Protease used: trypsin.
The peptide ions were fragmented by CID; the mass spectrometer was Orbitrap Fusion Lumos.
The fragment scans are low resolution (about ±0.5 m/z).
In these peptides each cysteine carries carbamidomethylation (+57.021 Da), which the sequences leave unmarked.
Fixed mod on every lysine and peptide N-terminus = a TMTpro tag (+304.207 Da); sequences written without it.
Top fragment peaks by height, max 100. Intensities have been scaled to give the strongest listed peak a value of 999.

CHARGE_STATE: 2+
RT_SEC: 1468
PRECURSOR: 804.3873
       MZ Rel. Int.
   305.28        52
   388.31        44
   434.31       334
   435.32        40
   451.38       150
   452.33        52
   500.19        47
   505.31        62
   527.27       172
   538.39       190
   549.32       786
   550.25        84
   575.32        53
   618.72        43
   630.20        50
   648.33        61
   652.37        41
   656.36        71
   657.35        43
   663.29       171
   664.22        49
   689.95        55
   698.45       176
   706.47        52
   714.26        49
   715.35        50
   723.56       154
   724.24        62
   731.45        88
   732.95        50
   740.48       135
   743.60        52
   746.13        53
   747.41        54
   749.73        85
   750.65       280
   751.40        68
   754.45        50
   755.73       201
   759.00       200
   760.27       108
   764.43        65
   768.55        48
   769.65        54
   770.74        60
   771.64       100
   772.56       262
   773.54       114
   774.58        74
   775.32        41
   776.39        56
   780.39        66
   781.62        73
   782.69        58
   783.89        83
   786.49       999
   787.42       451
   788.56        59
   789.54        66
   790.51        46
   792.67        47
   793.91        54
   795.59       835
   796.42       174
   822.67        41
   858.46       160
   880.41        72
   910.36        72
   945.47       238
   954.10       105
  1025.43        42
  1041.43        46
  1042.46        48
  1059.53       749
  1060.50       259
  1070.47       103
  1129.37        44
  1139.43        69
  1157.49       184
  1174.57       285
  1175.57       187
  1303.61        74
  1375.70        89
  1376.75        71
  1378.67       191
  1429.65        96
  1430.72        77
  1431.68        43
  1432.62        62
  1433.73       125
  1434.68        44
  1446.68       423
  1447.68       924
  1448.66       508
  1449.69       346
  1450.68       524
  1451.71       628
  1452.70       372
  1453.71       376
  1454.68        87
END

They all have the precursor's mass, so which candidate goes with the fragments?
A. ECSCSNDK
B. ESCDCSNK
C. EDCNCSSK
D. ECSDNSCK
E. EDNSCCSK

Candidate E, EDNSCCSK. Ion matches (b and y): 5 for A, 6 for B, 8 for C, 7 for D and 14 for E.

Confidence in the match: confident
Marked peaks: prec-H2O²⁺ at 795.59 | b2 at 549.32 | y6 at 1059.53 | b1 at 434.31 | y7 at 1174.57 | y6 iso1 at 1060.50 | y5 at 945.47 | y2 at 538.39 | y7 iso1 at 1175.57 | b7 at 1157.49 | y3 at 698.45 | b3 at 663.29 | y4 at 858.46 | y1 at 451.38 | b6 at 1070.47 | b2 iso1 at 550.25 | b5 at 910.36 | b7-H2O at 1139.43 | y1 iso1 at 452.33 | b3 iso1 at 664.22 | y6-H2O at 1041.43 | b1 iso1 at 435.32